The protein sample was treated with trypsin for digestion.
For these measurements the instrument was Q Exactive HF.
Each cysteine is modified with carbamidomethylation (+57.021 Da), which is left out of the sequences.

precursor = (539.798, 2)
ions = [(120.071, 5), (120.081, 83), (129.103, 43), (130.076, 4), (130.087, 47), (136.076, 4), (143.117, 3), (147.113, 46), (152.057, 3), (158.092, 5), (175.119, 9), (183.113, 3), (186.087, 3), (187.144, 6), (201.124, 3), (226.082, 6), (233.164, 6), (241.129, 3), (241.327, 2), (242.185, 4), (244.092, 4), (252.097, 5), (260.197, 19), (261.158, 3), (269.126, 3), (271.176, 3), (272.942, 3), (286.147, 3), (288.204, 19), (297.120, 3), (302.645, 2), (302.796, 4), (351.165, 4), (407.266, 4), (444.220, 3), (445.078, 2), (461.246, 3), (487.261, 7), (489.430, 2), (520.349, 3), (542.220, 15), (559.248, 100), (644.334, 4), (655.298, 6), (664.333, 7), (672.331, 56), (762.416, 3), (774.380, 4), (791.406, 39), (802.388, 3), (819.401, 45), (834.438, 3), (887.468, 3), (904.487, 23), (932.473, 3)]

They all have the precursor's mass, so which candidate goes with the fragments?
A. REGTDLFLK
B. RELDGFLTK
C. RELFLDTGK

Option A: REGTDLFLK. Matched b and y ions stand at 8 for A, 3 for B and 3 for C.

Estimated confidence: 0.99
Peaks accounted for:
- 120.081: immonium F
- 129.103: y1-H2O
- 130.087: y1-NH3
- 147.113: y1
- 233.164: LF-CO internal
- 242.185: y2-H2O
- 260.197: y2
- 261.158: LF internal
- 269.126: b2-NH3
- 407.266: y3
- 444.220: b4
- 520.349: y4
- 542.220: b5-NH3
- 559.248: b5
- 644.334: a6
- 655.298: b6-NH3
- 672.331: b6
- 791.406: a7
- 819.401: b7